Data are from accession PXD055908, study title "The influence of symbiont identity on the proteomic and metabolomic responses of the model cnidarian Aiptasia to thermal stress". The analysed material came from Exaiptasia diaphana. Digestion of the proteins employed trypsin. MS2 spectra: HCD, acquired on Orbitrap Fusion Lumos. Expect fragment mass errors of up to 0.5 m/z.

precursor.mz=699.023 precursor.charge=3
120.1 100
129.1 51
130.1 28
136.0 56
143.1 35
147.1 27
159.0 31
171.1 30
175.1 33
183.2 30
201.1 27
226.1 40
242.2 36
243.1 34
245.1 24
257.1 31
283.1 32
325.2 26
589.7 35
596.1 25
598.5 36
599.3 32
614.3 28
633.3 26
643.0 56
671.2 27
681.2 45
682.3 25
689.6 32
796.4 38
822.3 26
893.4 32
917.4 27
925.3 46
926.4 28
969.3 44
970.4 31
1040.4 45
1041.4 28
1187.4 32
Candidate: VAAFPQVFGPGVEYNAETAK
Confidence: 90%
Modified residues: none
Formula: C97H143N23O29
Cleavages seen: 8 of 19
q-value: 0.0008
Protein: Uncharacterized protein (A0A913YK56)
Residues: 7629-7648
Taxon: Exaiptasia diaphana
Neutral mass: 2094.047 Da
Assignments: 147.1 y1 | 633.3 y6 | 796.4 y7 | 925.3 y8 | 589.7 y11^2 | 171.1 b2 | 242.2 b3 | 614.3 b6 | 917.4 b9 | 129.1 y1-18 | 201.1 y2-17 | 596.1 b6-18 | 143.1 a2 | 120.1 immonium F | 136.0 immonium Y | 926.4 y8 13C